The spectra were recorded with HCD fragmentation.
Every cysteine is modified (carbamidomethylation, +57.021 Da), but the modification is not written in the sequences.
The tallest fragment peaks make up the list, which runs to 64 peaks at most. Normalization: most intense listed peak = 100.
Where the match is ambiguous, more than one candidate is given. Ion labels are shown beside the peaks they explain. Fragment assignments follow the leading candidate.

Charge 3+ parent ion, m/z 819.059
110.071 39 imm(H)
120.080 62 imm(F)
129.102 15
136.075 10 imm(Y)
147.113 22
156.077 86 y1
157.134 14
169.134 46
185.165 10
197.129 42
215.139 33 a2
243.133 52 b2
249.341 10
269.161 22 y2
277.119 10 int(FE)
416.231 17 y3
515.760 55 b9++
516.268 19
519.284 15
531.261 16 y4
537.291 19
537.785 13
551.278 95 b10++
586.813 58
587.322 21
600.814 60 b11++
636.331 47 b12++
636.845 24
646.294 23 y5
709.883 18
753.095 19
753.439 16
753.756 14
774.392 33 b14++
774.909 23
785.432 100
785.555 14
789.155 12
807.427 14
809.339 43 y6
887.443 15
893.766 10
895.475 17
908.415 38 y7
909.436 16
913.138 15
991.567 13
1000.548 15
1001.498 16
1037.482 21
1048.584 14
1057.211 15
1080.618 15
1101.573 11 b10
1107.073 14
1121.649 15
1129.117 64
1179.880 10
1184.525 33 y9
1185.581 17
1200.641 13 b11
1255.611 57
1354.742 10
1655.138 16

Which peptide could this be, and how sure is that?
LELVHHGPM(+15.99)AVAFEVYDDFLH, 0.99

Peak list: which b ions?
b2, b9, b10, b11, b12 and b14.

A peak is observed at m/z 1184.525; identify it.
The signal at m/z 1184.525 corresponds to y9, namely the last 9 residues (FEVYDDFLH), charge 1+.